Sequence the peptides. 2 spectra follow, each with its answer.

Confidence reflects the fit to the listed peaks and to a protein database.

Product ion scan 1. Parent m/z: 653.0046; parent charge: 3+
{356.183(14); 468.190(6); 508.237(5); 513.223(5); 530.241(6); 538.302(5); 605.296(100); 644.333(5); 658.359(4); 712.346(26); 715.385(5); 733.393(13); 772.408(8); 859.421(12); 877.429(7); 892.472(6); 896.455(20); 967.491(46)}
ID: QVQC[+71.0371]ISFIAYKPPSFTG [0.90]
Interpreted peaks:
{356.183(14) (n/a); 468.190(6) (n/a); 508.237(5) (n/a); 513.223(5) (n/a); 530.241(6) (b4); 538.302(5) (n/a); 605.296(100) (y6); 644.333(5) (n/a); 658.359(4) (n/a); 712.346(26) (b6-H2O); 715.385(5) (y7-H2O); 733.393(13) (y7); 772.408(8) (n/a); 859.421(12) (b7-H2O); 877.429(7) (b7); 892.472(6) (n/a); 896.455(20) (y8); 967.491(46) (y9)}

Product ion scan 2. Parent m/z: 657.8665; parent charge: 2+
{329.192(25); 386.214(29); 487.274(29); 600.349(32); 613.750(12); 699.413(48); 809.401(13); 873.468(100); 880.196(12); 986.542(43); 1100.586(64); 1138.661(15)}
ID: TLNLC[+71.0371]VLTPNR [0.90]
Interpreted peaks:
{329.192(25) (n/a); 386.214(29) (y3); 487.274(29) (n/a); 600.349(32) (y5); 613.750(12) (n/a); 699.413(48) (y6); 809.401(13) (n/a); 873.468(100) (y7); 880.196(12) (n/a); 986.542(43) (y8); 1100.586(64) (y9); 1138.661(15) (n/a)}

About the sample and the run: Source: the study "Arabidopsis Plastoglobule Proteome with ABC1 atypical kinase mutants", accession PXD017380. Taxon: Arabidopsis thaliana. Proteolytic enzyme: trypsin. Data acquired on Q Exactive.